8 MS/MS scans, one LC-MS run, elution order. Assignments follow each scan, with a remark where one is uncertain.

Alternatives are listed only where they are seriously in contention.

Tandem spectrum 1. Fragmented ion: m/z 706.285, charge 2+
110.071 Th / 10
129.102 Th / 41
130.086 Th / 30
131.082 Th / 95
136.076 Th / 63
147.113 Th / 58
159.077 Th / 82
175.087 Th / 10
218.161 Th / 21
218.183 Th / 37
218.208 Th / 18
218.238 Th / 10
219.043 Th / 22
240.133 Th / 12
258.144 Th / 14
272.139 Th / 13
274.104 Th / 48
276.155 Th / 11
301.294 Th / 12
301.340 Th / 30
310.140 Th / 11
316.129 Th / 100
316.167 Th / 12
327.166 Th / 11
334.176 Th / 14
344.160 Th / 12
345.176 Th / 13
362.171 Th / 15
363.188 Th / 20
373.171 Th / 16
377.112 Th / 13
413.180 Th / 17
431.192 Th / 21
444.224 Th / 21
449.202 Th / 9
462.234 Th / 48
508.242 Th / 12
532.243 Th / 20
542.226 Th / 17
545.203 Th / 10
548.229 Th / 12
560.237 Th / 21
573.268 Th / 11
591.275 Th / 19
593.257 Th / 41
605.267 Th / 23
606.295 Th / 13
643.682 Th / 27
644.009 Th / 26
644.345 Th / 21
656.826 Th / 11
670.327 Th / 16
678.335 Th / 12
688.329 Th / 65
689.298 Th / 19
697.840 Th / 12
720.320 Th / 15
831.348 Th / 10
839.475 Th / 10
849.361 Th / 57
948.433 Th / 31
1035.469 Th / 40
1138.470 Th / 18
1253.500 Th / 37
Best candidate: SADCSVEEEPW[+31.9898]K (probable, 85%)
PTMs: dioxidation on W11
Fragment annotation: 147.113 [y_1], 462.234 [y_3], 591.275 [y_4], 720.320 [y_5], 849.361 [y_6], 948.433 [y_7], 1035.469 [y_8], 1138.470 [y_9], 1253.500 [y_10], 159.077 [b_2], 274.104 [b_3], 377.112 [b_4], 129.102 [y_1-18], 130.086 [y_1-17], 444.224 [y_3-18], 573.268 [y_4-18], 831.348 [y_6-18], 545.203 [b_6-18], 131.082 [a_2]

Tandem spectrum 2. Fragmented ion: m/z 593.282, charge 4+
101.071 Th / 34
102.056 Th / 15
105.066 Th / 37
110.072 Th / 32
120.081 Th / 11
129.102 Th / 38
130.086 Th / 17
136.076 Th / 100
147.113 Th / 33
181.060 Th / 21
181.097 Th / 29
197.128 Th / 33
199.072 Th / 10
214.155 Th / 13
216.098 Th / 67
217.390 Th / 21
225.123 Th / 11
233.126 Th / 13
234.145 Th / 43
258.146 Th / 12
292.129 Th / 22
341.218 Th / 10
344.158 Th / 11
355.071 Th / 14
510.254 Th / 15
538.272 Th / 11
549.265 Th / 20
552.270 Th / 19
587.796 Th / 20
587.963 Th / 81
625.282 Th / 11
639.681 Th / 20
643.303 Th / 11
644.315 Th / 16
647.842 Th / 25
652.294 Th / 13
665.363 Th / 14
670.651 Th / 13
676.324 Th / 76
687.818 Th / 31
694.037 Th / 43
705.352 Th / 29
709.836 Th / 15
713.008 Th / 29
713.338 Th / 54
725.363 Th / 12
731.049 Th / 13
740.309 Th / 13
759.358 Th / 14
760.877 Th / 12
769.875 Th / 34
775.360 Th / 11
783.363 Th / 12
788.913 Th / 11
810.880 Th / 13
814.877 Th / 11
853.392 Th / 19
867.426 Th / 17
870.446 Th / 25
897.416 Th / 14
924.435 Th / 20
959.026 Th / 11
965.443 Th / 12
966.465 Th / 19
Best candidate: SQQPGGQLRN[+0.9840]GGQHAIDDFESK (probable, 95%)
PTMs: deamidation on N10
Fragment annotation: 147.113 [y_1], 234.145 [y_2], 510.254 [y_4], 625.282 [y_5], 740.309 [y_6], 853.392 [y_7], 924.435 [y_8], 652.294 [y_12(2+)], 965.443 [y_18(2+)], 676.324 [y_19(3+)], 216.098 [b_2], 344.158 [b_3], 759.358 [b_15(2+)], 129.102 [y_1-18], 130.086 [y_1-17], 643.303 [y_12-18(2+)], 199.072 [b_2-17], 101.071 [imm(Q)], 102.056 [imm(E)], 110.072 [imm(H)], 120.081 [imm(F)]

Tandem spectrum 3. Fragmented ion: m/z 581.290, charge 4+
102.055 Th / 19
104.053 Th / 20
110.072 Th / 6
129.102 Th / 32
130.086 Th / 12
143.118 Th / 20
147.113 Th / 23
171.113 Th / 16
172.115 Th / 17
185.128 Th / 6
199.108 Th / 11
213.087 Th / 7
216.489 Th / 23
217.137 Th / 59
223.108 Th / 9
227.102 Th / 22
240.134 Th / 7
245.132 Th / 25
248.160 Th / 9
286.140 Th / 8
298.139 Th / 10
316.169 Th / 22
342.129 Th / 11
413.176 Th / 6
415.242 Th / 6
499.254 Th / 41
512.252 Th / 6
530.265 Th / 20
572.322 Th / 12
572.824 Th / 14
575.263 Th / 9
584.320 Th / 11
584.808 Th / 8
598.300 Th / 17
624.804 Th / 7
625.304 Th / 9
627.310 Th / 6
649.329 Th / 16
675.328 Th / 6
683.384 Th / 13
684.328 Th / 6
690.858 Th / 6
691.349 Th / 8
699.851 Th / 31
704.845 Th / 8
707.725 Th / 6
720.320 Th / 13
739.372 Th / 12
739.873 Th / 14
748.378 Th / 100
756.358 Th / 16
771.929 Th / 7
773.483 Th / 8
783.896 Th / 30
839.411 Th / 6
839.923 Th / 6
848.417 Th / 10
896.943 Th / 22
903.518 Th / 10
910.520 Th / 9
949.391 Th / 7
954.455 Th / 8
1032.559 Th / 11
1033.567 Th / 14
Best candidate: MLAVDPEAPTEEEHAQRAVTK (secure, 99%)
PTMs: none
Fragment annotation: 147.113 [y_1], 248.160 [y_2], 910.520 [y_8], 584.808 [y_10(2+)], 649.329 [y_11(2+)], 699.851 [y_12(2+)], 748.378 [y_13(2+)], 499.254 [y_13(3+)], 783.896 [y_14(2+)], 848.417 [y_15(2+)], 896.943 [y_16(2+)], 598.300 [y_16(3+)], 954.455 [y_17(2+)], 245.132 [b_2], 316.169 [b_3], 415.242 [b_4], 530.265 [b_5], 627.310 [b_6], 756.358 [b_7], 129.102 [y_1-18], 130.086 [y_1-17], 739.372 [y_13-18(2+)], 739.873 [y_13-17(2+)], 839.411 [y_15-18(2+)], 512.252 [b_5-18], 217.137 [a_2], 143.118 [AV-28 internal], 171.113 [AV internal], 185.128 [LA internal], 199.108 [PT internal], 213.087 [DP internal], 227.102 [PE internal], 286.140 [AVD internal], 298.139 [PEA internal], 342.129 [DPE internal], 102.055 [imm(E)], 104.053 [imm(M)], 110.072 [imm(H)]

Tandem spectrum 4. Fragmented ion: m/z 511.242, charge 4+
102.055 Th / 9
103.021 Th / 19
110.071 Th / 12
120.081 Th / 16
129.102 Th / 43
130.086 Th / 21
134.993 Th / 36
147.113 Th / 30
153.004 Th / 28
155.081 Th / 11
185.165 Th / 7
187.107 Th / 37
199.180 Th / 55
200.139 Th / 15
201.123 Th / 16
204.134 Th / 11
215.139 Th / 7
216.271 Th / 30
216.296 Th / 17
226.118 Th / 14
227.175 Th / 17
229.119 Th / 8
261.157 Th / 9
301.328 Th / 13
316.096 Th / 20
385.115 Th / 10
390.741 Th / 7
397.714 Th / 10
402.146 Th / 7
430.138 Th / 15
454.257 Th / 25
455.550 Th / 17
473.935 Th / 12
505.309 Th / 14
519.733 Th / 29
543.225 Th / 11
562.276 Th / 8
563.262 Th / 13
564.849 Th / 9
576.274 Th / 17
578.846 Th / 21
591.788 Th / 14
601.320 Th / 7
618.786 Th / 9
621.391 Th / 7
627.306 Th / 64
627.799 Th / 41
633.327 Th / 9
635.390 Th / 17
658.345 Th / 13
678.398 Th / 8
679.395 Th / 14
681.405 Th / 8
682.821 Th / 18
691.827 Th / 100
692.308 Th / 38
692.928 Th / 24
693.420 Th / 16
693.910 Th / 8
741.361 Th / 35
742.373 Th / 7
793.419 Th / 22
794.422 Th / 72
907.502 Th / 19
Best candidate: EGM[+15.9949]NIVEAMERFGSRN[+0.9840]GK (uncertain, 40%)
Fragment annotation: 147.113 [y_1], 204.134 [y_2], 591.788 [y_10(2+)], 627.306 [y_11(2+)], 691.827 [y_12(2+)], 741.361 [y_13(2+)], 129.102 [y_1-18], 130.086 [y_1-17], 187.107 [y_2-17], 618.786 [y_11-17(2+)], 682.821 [y_12-18(2+)], 316.096 [b_3-18], 430.138 [b_4-18], 543.225 [b_5-18], 102.055 [a_1], 120.081 [imm(F)]

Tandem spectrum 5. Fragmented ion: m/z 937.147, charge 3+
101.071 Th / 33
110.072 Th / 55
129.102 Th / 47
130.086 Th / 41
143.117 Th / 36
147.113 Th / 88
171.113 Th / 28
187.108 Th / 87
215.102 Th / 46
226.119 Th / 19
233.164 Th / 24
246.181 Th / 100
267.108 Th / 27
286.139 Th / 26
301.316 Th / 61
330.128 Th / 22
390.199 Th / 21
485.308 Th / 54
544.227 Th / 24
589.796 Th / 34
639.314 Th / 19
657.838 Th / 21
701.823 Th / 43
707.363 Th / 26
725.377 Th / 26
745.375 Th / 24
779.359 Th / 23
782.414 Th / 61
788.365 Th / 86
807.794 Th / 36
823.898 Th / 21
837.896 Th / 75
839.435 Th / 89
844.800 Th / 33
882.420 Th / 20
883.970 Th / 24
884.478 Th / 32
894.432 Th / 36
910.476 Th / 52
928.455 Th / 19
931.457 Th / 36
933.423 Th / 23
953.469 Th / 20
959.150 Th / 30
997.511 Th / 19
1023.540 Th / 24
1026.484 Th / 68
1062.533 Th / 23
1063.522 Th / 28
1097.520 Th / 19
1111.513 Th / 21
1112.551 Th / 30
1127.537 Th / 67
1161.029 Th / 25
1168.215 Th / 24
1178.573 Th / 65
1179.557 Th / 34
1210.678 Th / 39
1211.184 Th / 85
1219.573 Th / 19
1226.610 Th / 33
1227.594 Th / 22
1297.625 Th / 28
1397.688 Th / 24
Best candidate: GIIDSTVSEQRQVVAVTGD[-18.0106]GTNDGPALK (outside chance, 15%); alternatively GIIDSTVSEQRQVVAVTGDGTND[-18.0106]GPALK (outside chance, 15%); alternatively GIIDSTVSEQRQVVAVTGDGT[-18.0106]NDGPALK (outside chance, 5%)
These differ only in where the modification sits.
Fragment annotation under the best match: 147.113 [y_1], 485.308 [y_5], 1026.484 [y_11], 1127.537 [y_12], 1226.610 [y_13], 1297.625 [y_14], 1062.533 [y_21(2+)], 171.113 [b_2], 657.838 [b_12(2+)], 707.363 [b_13(2+)], 129.102 [y_1-18], 130.086 [y_1-17], 883.970 [b_17-17(2+)], 143.117 [a_2], 931.457 [parent-17(3+)], 226.119 [GPA internal], 101.071 [imm(Q)], 884.478 [b_17-17(2+) isotope]

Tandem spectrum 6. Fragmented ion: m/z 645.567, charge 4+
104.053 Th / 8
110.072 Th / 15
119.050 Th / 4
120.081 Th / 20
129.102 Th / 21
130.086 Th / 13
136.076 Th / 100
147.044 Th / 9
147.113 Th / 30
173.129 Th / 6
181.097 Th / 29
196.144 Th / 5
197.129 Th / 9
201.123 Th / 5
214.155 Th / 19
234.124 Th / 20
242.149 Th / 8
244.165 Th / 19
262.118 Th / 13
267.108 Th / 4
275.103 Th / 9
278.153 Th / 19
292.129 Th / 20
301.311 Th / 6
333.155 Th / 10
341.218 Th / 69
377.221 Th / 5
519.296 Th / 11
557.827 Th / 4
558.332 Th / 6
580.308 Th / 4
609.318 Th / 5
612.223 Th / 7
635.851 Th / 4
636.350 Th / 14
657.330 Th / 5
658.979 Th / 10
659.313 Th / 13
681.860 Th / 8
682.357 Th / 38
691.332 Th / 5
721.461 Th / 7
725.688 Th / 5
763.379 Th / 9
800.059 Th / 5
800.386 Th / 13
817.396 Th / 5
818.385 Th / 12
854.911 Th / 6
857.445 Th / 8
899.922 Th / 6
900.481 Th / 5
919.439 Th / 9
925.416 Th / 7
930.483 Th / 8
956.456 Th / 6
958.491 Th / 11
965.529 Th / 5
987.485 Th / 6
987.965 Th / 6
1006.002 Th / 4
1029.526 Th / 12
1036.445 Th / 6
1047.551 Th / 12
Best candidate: YQLSIHETEDPNDN[+0.9840]RYLLVMK (favoured, 80%); alternatively YQLSIHETEDPN[+0.9840]DNRYLLVMK (outside chance, 10%)
These differ only in where the modification sits.
Fragment annotation under the best match: 147.113 [y_1], 278.153 [y_2], 377.221 [y_3], 519.296 [y_8(2+)], 682.357 [y_11(2+)], 854.911 [y_14(2+)], 919.439 [y_15(2+)], 987.965 [y_16(2+)], 658.979 [y_16(3+)], 725.688 [y_18(3+)], 763.379 [y_19(3+)], 292.129 [b_2], 129.102 [y_1-18], 130.086 [y_1-17], 275.103 [b_2-17], 104.053 [imm(M)], 110.072 [imm(H)], 136.076 [imm(Y)], 659.313 [y_16(3+) isotope]

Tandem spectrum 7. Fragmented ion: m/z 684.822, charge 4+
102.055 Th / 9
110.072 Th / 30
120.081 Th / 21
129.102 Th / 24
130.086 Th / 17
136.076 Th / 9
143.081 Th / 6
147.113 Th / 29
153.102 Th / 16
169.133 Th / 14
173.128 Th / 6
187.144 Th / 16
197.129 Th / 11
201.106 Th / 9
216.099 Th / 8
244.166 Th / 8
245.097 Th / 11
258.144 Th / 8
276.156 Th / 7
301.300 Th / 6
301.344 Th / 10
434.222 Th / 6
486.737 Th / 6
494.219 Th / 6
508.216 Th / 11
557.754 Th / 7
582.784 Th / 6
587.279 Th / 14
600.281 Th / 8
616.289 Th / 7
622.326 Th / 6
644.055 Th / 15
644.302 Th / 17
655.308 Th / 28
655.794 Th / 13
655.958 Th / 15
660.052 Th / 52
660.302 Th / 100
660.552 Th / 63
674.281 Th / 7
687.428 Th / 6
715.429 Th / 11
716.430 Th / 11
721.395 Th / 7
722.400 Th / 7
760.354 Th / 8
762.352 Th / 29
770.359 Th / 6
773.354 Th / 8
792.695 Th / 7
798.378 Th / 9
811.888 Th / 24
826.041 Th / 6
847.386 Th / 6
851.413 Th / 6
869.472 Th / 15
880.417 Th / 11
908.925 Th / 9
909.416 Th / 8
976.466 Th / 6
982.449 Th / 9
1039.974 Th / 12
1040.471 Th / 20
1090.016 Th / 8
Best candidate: VPM[+15.9949]NTVDFGHVTEEW[+31.9898]RDLQSAEK (favoured, 80%)
Fragment annotation: 147.113 [y_1], 276.156 [y_2], 434.222 [y_4], 582.784 [y_9(2+)], 762.352 [y_12(2+)], 811.888 [y_13(2+)], 880.417 [y_14(2+)], 587.279 [y_14(3+)], 908.925 [y_15(2+)], 982.449 [y_16(2+)], 655.308 [y_16(3+)], 1039.974 [y_17(2+)], 760.354 [y_19(3+)], 798.378 [y_20(3+)], 847.386 [y_21(3+)], 660.052 [y_22(4+)], 197.129 [b_2], 773.354 [b_7], 557.754 [b_10(2+)], 129.102 [y_1-18], 130.086 [y_1-17], 258.144 [y_2-18], 169.133 [a_2], 674.281 [PM[+15.9949]NTVD internal], 102.055 [imm(E)], 110.072 [imm(H)], 120.081 [imm(F)], 660.302 [y_22(4+) isotope], 660.552 [y_22(4+) 2nd isotope], 1040.471 [y_17(2+) isotope]

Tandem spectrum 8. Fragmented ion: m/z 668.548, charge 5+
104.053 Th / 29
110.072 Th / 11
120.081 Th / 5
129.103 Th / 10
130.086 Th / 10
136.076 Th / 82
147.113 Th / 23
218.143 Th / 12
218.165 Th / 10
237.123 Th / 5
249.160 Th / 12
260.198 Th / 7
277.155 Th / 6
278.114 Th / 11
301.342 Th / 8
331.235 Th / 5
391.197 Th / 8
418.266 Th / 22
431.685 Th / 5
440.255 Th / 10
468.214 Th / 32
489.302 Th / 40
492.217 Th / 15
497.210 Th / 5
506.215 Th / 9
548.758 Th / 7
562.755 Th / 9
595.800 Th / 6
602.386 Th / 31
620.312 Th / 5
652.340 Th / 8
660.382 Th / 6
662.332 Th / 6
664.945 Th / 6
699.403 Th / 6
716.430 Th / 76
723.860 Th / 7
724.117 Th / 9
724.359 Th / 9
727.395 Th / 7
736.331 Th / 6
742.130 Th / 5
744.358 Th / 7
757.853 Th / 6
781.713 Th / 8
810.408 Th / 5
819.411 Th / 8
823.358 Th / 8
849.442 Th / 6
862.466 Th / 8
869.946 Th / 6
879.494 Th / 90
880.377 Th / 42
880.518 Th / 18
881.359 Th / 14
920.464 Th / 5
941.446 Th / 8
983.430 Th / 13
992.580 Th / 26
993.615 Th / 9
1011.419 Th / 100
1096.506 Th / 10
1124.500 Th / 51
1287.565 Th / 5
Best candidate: QRRDFLSEASIMGQFDHPNIIHLEGVVTK isolated at M+1 (favoured, 80%)
Fragment annotation: 147.113 [y_1], 660.382 [y_12(2+)], 595.800 [b_10(2+)], 652.340 [b_11(2+)], 810.408 [b_14(2+)], 941.446 [b_16(2+)], 781.713 [b_20(3+)], 819.411 [b_21(3+)], 129.103 [y_1-18], 130.086 [y_1-17], 664.945 [parent-17(5+)], 104.053 [imm(M)], 110.072 [imm(H)], 120.081 [imm(F)]

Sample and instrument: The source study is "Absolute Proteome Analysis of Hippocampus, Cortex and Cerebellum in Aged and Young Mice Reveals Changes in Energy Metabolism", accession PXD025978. The analysed material came from Mus musculus. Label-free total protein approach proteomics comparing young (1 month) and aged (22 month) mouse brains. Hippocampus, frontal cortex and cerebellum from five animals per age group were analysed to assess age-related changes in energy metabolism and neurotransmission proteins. The sample: strain: C57BL/10J; extract: SDS lysate, MED FASP LysC and trypsin digest. The proteins had been digested by trypsin. Spectra were recorded on Q Exactive HF using HCD fragmentation.